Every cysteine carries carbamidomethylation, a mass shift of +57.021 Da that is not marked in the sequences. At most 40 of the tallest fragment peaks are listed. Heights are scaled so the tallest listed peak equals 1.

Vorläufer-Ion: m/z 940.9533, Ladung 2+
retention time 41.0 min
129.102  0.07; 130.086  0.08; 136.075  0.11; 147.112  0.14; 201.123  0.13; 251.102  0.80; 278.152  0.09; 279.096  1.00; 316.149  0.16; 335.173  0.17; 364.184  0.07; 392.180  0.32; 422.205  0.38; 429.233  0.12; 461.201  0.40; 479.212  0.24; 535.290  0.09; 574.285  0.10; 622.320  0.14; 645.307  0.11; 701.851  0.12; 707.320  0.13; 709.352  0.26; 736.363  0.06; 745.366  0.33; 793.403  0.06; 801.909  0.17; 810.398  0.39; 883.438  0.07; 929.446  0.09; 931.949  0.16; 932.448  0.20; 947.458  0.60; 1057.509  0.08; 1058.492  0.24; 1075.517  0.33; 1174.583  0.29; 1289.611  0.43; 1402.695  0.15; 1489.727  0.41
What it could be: {"DYISLDVQHTSSISGMK": "99%"}
PTMs: none | Elemental formula: C80H129N21O29S | Mass error: -3.5 ppm | Share of listed intensity explained: 99% | Bond coverage: 16 of 16 | Measured neutral mass: 1879.892 Da
Ions assigned:
| m/z | ion |
|---|---|
| 129.102 | y(1)-H2O |
| 130.086 | y(1)-NH3 |
| 136.075 | Imm-Y |
| 147.112 | y(1) |
| 201.123 | int IS |
| 251.102 | a(2) |
| 278.152 | y(2) |
| 279.096 | b(2) |
| 316.149 | int SLD |
| 335.173 | y(3) |
| 364.184 | a(3) |
| 392.180 | b(3) |
| 422.205 | y(4) |
| 429.233 | int ISLD |
| 461.201 | b(4)-H2O |
| 479.212 | b(4) |
| 535.290 | y(5) |
| 574.285 | b(5)-H2O |
| 622.320 | y(6) |
| 645.307 | y(12)++ |
| 701.851 | y(13)++ |
| 707.320 | b(6) |
| 709.352 | y(7) |
| 736.363 | y(14)-H2O++ |
| 745.366 | y(14)++ |
| 801.909 | y(15)++ |
| 810.398 | y(8) |
| 883.438 | y(16)++ |
| 929.446 | y(9)-H2O |
| 931.949 | prec-H2O++ |
| 932.448 | prec-NH3++ |
| 947.458 | y(9) |
| 1057.509 | y(10)-H2O |
| 1058.492 | y(10)-NH3 |
| 1075.517 | y(10) |
| 1174.583 | y(11) |
| 1289.611 | y(12) |
| 1402.695 | y(13) |
| 1489.727 | y(14) |

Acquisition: The origin of the sample is Homo sapiens. Precursors were fragmented using HCD.